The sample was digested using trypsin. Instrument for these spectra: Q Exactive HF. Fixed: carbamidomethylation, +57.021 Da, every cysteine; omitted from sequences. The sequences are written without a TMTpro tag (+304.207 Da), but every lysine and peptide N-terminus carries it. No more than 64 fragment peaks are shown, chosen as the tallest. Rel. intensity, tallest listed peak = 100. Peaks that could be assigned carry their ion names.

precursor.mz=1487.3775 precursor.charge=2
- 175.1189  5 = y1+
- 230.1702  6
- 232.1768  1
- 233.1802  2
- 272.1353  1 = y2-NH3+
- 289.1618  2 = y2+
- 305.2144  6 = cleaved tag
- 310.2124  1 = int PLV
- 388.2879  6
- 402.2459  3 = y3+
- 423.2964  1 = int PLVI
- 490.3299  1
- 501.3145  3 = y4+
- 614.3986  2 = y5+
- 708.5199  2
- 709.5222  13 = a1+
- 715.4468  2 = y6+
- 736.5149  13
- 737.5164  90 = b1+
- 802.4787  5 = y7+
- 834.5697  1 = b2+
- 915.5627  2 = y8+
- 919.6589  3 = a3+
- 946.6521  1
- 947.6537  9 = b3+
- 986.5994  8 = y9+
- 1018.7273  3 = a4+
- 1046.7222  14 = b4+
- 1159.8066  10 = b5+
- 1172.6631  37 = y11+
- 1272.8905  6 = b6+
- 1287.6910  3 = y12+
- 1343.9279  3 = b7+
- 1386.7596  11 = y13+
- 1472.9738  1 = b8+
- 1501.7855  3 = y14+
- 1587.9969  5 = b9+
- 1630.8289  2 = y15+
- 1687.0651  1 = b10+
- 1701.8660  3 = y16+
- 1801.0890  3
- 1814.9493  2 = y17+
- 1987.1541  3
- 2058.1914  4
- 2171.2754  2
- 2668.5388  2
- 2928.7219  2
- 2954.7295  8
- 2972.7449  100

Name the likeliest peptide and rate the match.
KPLVIIAEDVDGEALSTLVLNR (confident)

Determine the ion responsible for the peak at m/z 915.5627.
The signal at m/z 915.5627 corresponds to y8+, namely the last 8 residues (LSTLVLNR), charge 1+.

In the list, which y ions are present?
y1, y2, y3, y4, y5, y6, y7, y8, y9, y11, y12, y13, y14, y15, y16 and y17.